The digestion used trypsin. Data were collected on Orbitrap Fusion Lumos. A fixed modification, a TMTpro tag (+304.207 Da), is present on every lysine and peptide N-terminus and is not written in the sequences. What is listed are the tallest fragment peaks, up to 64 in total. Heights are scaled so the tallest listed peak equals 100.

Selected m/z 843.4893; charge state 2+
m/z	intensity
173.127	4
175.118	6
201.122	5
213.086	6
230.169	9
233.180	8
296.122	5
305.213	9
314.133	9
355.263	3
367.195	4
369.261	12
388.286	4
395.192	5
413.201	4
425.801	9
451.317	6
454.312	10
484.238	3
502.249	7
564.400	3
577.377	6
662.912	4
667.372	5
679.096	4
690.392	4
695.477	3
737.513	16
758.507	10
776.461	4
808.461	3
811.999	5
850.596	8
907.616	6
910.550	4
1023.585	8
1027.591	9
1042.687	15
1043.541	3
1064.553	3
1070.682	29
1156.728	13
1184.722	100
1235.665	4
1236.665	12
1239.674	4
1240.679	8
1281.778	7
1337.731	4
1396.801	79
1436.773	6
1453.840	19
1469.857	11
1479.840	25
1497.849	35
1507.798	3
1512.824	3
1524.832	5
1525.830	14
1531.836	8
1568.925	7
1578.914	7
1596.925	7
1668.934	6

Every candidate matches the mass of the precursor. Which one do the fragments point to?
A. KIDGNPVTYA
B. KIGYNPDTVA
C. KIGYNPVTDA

Choose B, KIGYNPDTVA. Matched b and y fragment ions: 3 for A, 10 for B and 8 for C.

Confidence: 99%
Interpreted peaks: 173.127 [int TV-CO], 201.122 [int TV], 213.086 [int PD], 296.122 [int PDT-H2O], 305.213 [tag ion], 314.133 [int PDT], 413.201 [int PDTV], 484.238 [y(5)-H2O], 502.249 [y(5)], 690.392 [b(7)-NH3^2], 737.513 [b(1)], 850.596 [b(2)], 907.616 [b(3)], 1042.687 [a(4)], 1070.682 [b(4)], 1156.728 [a(5)], 1184.722 [b(5)], 1281.778 [b(6)], 1396.801 [b(7)], 1469.857 [a(8)], 1479.840 [b(8)-H2O], 1497.849 [b(8)], 1568.925 [a(9)], 1578.914 [b(9)-H2O], 1596.925 [b(9)]